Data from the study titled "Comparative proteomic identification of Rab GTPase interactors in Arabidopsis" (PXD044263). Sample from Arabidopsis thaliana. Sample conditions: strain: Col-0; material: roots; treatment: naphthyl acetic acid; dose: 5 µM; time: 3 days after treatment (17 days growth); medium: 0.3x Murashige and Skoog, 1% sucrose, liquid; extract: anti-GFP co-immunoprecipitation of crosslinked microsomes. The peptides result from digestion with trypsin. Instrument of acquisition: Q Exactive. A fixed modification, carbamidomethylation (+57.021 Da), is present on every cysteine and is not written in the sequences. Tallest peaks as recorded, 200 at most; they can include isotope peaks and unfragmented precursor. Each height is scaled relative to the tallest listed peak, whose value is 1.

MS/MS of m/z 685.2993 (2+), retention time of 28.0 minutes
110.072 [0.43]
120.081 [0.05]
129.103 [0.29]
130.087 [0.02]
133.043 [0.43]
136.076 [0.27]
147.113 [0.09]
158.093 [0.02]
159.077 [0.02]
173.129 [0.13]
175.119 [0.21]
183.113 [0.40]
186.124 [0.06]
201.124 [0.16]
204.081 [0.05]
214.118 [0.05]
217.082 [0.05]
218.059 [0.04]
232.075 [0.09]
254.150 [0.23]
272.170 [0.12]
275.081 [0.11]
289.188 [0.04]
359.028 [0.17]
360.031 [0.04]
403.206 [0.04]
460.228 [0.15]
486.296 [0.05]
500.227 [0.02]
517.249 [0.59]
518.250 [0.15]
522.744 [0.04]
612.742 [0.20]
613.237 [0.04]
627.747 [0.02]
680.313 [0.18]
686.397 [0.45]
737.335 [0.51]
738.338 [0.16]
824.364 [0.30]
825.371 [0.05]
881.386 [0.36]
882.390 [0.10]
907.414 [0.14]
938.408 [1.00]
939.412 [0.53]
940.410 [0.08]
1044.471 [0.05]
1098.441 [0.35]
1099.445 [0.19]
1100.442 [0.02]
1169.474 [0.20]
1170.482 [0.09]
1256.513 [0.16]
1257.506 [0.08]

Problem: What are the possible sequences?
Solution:
1) ISACGGSGYGGGGGGR, 99%

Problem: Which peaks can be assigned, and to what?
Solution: 133.043: imm. C(cam); 136.076: imm. Y; 158.093: y1-NH3; 159.077: internal SA; 173.129: a2; 175.119: y1; 183.113: b2-H2O; 201.124: b2; 204.081: internal AC-CO; 218.059: internal CG; 232.075: internal AC; 254.150: b3-H2O; 275.081: internal CGG; 403.206: y5; 460.228: y6; 500.227: y7-NH3; 517.249: y7; 518.250: y7 13C; 680.313: y8; 737.335: y9; 738.338: y9 13C; 824.364: y10; 825.371: y10 13C; 881.386: y11; 882.390: y11 13C; 938.408: y12; 939.412: y12 13C; 940.410: y12 13C2; 1098.441: y13; 1099.445: y13 13C; 1100.442: y13 13C2; 1169.474: y14; 1170.482: y14 13C; 1256.513: y15; 1257.506: y15 13C

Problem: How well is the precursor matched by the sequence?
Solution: The theoretical m/z is 685.2993, which gives an error of 0.0 ppm.

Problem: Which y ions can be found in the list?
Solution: y1, y5, y6, y7, y8, y9, y10, y11, y12, y13, y14 and y15.